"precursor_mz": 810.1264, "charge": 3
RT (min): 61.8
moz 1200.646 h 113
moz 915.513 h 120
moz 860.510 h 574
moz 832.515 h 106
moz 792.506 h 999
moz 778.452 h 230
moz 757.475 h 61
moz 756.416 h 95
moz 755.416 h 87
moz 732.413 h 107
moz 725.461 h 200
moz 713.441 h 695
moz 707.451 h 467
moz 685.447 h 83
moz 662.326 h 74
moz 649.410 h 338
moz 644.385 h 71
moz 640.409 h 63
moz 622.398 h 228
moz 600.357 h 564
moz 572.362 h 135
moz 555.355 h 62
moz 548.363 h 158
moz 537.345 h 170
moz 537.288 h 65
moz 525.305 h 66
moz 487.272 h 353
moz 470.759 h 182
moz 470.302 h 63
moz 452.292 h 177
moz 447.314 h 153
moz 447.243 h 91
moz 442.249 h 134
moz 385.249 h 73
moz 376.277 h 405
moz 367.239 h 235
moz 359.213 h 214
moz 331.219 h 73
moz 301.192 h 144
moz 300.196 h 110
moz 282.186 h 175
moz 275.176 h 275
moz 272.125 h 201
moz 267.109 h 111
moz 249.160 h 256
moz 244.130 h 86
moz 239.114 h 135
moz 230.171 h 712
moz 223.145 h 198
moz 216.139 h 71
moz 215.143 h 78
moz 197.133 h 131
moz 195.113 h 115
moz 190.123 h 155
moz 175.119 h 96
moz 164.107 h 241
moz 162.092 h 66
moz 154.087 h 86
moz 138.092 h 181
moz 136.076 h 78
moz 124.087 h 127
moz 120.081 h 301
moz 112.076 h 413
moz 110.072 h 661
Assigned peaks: [(376.28, "y1+"), (447.31, "y2+"), (548.36, "y3+"), (649.41, "y4+"), (778.45, "y5+"), (915.51, "y6+"), (359.21, "b1+"), (487.27, "b2+"), (600.36, "b3+"), (713.44, "b4+"), (860.51, "b5+"), (331.22, "a1+"), (572.36, "a3+"), (685.45, "a4+"), (832.52, "a5+"), (110.07, "Imm-H"), (120.08, "Imm-F"), (230.17, "tag ion")]
Match: [TMT6plex]-EQLLFPPSTGLTHETTAK[TMT6plex]
Confidence in the match: secure
Modifications: a TMT 6/10/11-plex tag on the N-terminus and a TMT 6/10/11-plex tag on K18
Formula: C104[13C]8H180N24[15N]2O33
Bond coverage: 11 of 17
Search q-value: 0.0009
Source protein: Obscurin (Obscn, A2AAJ9)
Residues whose order the peaks leave open: P6-T12

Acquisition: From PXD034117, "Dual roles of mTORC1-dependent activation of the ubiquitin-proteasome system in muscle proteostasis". Sample species: Mus musculus. Sample details: material: skeletal muscle. The peptides result from digestion with trypsin. MS/MS acquired on Q Exactive HF.